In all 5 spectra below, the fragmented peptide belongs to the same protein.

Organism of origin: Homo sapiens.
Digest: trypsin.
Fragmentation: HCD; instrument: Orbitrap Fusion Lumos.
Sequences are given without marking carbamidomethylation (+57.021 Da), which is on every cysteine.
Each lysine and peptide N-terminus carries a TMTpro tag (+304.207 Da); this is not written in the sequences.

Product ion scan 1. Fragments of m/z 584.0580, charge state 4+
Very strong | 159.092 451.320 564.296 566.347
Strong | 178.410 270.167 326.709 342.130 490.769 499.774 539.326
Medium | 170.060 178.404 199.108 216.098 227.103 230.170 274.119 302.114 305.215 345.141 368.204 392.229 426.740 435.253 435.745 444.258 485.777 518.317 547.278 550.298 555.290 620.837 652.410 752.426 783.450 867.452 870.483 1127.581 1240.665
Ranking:
- PHLMSQELPEDWDK, 0.99
Explained peaks:
imm(W): 159.092
int. PE-CO: 199.108
int. SQ: 216.098
int. PE: 227.103
b2++: 270.167
int. DW-CO: 274.119
int. DW: 302.114
cleaved tag: 305.215
b3++: 326.709
int. PED: 342.130
int. SQE: 345.141
y3-NH3++: 368.204
b4++: 392.229
b5-H2O++: 426.740
b5++: 435.745
y1: 451.320
b6-H2O++: 490.769
b6++: 499.774
b2: 539.326
y6++: 547.278
b7-H2O++: 555.290
b7++: 564.296
y2: 566.347
b8++: 620.837
b3: 652.410
y3: 752.426
b4: 783.450
y4: 867.452
b5: 870.483
b7: 1127.581
b8: 1240.665

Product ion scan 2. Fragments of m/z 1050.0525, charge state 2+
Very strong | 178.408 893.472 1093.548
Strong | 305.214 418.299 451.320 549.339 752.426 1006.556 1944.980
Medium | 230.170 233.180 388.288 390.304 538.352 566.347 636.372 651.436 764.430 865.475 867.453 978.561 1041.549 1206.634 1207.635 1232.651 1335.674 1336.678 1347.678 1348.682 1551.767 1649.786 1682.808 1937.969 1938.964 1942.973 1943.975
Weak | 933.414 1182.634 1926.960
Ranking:
- LMSQELPEDWDK, 0.99
Explained peaks:
cleaved tag: 305.214
a1: 390.304
b1: 418.299
y1: 451.320
b2: 549.339
y2: 566.347
b3: 636.372
y3: 752.426
b4: 764.430
a5: 865.475
y4: 867.453
b5: 893.472
a6: 978.561
b6: 1006.556
y6: 1093.548
y7: 1206.634
y7 M+1: 1207.635
b8: 1232.651
y8: 1335.674
y8 M+1: 1336.678
b9: 1347.678
b9 M+1: 1348.682

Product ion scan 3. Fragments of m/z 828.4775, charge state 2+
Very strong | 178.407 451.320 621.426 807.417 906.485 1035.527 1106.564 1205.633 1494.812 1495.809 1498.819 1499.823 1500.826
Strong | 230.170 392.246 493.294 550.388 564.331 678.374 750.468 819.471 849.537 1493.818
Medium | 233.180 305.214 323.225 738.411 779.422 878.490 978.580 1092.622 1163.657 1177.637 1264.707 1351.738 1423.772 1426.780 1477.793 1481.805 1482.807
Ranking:
- STANEVEAVK, 0.99
Explained peaks:
cleaved tag: 305.214
b1: 392.246
y1: 451.320
b2: 493.294
y2: 550.388
b3: 564.331
y3: 621.426
b4: 678.374
y4: 750.468
a5: 779.422
b5: 807.417
precursor-H2O++: 819.471
y5: 849.537
a6: 878.490
b6: 906.485
y6: 978.580
b7: 1035.527
y7: 1092.622
b8: 1106.564
y8: 1163.657
a9: 1177.637
b9: 1205.633
y9: 1264.707

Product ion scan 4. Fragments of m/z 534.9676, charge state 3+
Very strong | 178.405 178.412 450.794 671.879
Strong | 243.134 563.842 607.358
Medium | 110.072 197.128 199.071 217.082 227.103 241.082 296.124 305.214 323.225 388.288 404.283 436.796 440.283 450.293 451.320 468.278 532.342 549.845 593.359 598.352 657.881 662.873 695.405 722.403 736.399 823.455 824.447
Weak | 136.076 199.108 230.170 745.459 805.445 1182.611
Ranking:
- YKPESEEL, 0.99
Explained peaks:
imm(Y): 136.076
int. ES-H2O: 199.071
int. PE-CO: 199.108
int. ES: 217.082
int. PE: 227.103
y2-H2O: 243.134
cleaved tag: 305.214
a1: 440.283
b2++: 450.794
b1: 468.278
b4++: 563.842
b5-H2O++: 598.352
b5++: 607.358
b6-H2O++: 662.873
b6++: 671.879
b7++: 736.399

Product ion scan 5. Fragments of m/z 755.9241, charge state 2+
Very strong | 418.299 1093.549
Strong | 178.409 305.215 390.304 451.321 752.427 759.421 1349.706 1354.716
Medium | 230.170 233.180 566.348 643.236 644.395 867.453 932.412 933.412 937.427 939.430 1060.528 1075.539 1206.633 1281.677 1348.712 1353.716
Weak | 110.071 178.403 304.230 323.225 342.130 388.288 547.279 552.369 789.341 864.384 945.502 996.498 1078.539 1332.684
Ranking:
- LPEDWDK, 0.99
Explained peaks:
cleaved tag: 305.215
int. PED: 342.130
a1: 390.304
b1: 418.299
y1: 451.321
y6++: 547.279
y2: 566.348
int. PEDWD: 643.236
b3: 644.395
y3: 752.427
b4: 759.421
y4: 867.453
b5: 945.502
y5: 996.498
b6: 1060.528
y6-H2O: 1075.539
y6: 1093.549

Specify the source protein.
Protein disulfide-isomerase (P4HB, P07237).

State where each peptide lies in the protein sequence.
YKPESEEL (327-334), PHLMSQELPEDWDK (353-366), LMSQELPEDWDK (355-366), LPEDWDK (360-366), STANEVEAVK (427-436).

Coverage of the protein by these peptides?
Residue count: 32 covered of 508 total (6%).